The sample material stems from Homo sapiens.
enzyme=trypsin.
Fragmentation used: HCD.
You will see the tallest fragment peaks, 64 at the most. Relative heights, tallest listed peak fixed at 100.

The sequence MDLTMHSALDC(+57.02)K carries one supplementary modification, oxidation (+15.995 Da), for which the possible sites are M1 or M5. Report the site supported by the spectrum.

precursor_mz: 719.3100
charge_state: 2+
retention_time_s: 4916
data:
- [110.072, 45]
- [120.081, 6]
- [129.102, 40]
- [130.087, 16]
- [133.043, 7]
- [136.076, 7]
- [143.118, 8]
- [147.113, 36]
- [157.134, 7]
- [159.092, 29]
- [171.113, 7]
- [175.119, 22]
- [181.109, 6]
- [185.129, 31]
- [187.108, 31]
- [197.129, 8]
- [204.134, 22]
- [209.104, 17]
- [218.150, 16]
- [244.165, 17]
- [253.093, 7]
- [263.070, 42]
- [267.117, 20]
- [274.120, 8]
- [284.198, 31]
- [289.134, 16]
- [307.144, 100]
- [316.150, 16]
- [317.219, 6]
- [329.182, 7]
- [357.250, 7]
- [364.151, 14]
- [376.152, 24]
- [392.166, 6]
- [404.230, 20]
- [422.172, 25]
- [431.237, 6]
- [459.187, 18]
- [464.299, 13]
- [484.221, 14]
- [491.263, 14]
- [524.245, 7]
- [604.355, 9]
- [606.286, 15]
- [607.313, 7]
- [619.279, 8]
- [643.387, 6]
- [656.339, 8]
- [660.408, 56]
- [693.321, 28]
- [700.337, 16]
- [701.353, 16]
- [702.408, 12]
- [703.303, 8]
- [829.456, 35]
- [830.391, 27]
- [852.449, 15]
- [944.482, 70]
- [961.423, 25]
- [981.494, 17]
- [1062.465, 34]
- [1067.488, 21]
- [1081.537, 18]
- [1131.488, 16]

It is M1, and not M5, that fits b2+ at 263.070, y8+ at 961.423 and y9+ at 1062.465. So it is M1: M(+15.99)DLTMHSALDC(+57.02)K.

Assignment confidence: 99%
Ion assignments: immonium H = 110.072 | y1-H2O+ = 129.102 | y1-NH3+ = 130.087 | immonium C(cam) = 133.043 | y1+ = 147.113 | b2+ = 263.070 | y2-H2O+ = 289.134 | y2+ = 307.144 | b6-H2O++ = 364.151 | b3+ = 376.152 | y3+ = 422.172 | b4-H2O+ = 459.187 | y5+ = 606.286 | y6+ = 693.321 | y7+ = 830.391 | y8+ = 961.423 | y9+ = 1062.465 | b10-CH4SO+ = 1067.488 | b10+ = 1131.488